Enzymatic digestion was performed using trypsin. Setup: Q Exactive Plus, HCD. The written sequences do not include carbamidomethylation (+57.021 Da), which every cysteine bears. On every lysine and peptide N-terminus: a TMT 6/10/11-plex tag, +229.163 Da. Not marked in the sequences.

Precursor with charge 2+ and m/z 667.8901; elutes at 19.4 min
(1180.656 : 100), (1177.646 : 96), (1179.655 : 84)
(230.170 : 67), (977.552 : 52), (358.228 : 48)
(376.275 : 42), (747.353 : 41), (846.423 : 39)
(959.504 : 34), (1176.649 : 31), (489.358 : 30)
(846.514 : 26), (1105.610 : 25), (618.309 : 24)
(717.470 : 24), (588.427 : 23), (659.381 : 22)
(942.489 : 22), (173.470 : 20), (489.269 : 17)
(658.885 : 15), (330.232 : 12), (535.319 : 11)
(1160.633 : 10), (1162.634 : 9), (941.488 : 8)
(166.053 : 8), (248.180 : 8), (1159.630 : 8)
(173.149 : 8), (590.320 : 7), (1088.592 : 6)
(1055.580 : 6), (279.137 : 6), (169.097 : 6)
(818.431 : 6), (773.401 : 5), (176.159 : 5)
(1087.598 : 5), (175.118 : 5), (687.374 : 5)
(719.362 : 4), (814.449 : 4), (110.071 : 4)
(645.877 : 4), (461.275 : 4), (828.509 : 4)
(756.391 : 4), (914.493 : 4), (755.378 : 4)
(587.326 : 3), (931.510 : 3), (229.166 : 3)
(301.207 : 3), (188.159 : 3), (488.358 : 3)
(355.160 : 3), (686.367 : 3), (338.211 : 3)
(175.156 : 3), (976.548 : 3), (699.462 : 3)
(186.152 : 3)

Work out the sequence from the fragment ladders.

Charge 2+ and m/z 667.8901 put the neutral mass of the precursor at 1333.766 Da.

In the y series, reading runs from the C-terminus and begins at water plus a proton (19.018):
y1 376.275: +357.257 = K(+229.16)
y2 489.358: +113.083 = L/I
y3 588.427: +99.069 = V
y4 717.470: +129.043 = E
y5 846.514: +129.044 = E
y6 977.552: +131.038 = M
Interval from the last y ion to the full peptide (MH+): 357.22 = Q with the terminal +229.16

b series (read from the N-terminus; start 1.007, a proton):
b1 358.228: +357.221 = Q with the terminal +229.16
b2 489.269: +131.041 = M
b3 618.309: +129.040 = E
b4 747.353: +129.044 = E
b5 846.423: +99.070 = V
b6 959.504: +113.081 = L/I
MH+ - H2O - last b ion: 357.26 = K(+229.16)

The peptide in the match is QMEEVLK, at 1333.768 Da by calculation. Caveat: nothing in these steps tells L from I.

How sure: almost certain, 99%
Fragment matches:
230.170	intact tag
330.232	a1
358.228	b1
376.275	y1
461.275	a2
489.269	b2
489.358	y2
588.427	y3
590.320	a3
618.309	b3
658.885	p-H2O++
659.381	p-NH3++
699.462	y4-H2O
717.470	y4
719.362	a4
747.353	b4
818.431	a5
846.423	b5
846.514	y5
931.510	a6
941.488	b6-H2O
959.504	b6
977.552	y6